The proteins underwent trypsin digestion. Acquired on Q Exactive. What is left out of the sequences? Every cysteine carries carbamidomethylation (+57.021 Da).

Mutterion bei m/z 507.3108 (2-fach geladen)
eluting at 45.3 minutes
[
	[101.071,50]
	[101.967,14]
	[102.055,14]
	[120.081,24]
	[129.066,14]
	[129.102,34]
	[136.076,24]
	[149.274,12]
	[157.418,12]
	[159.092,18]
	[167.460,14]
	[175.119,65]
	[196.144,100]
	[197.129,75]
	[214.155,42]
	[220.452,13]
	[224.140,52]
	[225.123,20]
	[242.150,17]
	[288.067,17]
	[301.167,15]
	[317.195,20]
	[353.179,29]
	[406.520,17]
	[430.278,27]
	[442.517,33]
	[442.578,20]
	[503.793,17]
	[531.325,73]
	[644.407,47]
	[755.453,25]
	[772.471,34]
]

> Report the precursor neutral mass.
From (m/z − 1.00728) × 2 we get 1012.607 Da.

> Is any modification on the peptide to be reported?
No, nothing to report.

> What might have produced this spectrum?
{"QLQLTLAAR": "99%"}

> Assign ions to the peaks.
y5 = 531.325 | y1 = 175.119 | b2-H2O = 224.140 | a1 = 101.071 | y6 = 644.407 | a2 = 214.155 | y7 = 772.471 | b3-NH3 = 353.179 | y4 = 430.278 | y7-NH3 = 755.453 | b2-NH3 = 225.123 | y3 = 317.195 | b2 = 242.150

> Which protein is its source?
Tetratricopeptide repeat protein (HMPREF9195_00901, A0AA87NS84, Treponema medium), residues 95 to 103.